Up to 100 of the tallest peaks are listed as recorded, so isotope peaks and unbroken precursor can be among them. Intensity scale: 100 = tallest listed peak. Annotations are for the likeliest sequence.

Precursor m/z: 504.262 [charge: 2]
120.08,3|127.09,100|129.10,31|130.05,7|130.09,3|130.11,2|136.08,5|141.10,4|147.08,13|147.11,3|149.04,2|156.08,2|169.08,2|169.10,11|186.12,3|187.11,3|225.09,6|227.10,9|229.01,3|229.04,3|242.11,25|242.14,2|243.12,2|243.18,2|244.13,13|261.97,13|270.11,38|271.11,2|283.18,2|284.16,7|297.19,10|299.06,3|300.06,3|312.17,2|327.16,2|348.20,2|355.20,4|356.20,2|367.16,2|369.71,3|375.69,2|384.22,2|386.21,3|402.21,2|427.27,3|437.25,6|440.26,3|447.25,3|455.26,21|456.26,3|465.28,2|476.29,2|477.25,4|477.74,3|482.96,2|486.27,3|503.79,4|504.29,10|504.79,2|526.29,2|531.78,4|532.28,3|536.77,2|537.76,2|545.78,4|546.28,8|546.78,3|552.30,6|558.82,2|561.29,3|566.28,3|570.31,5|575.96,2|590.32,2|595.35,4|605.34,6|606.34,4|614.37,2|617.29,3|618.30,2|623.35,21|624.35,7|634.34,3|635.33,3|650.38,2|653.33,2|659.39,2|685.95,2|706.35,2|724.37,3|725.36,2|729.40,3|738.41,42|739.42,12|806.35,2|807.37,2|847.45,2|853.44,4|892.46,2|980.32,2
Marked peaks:
y(2)+	187.11
y(3)+	284.16
y(4)+	355.20
y(8)+	738.41
y(8)++	369.71
y(9)+	853.44
b(2)+	270.11
b(3)+	367.16
b(5)+	566.28
b(6)+	653.33
b(6)++	327.16
b(7)+	724.37
b(9)+	892.46
y(2)-H2O+	169.10
y(7)-H2O+	623.35
b(7)-H2O+	706.35
b(8)-H2O++	402.21
a(1)+	127.09
a(2)+	242.11
int(PAK)	297.19
int(PAKS)	384.22
int(PAKSA)	455.26
a(2)+ iso1	243.12
b(2)+ iso1	271.11
y(4)+ iso1	356.20
int(PAKSA) iso1	456.26
y(7)-H2O+ iso1	624.35
b(7)+ iso1	725.36
y(8)+ iso1	739.42
Candidates, best first: {"(+57.02)-PDPAKSAPAP": 0.90}
Mods: carbamidomethylation on the N-terminus | Chemical formula: C44H70N12O15 | Explained intensity: 54% | Cleavages seen: 8 of 9 | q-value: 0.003 | Measured neutral mass: 1006.509 Da

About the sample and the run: Derived from Homo sapiens. The sample: material: frontal cortex; clinical group: Alzheimer's disease. Protein digestion was performed with Lys-N. Setup: Orbitrap Eclipse, HCD.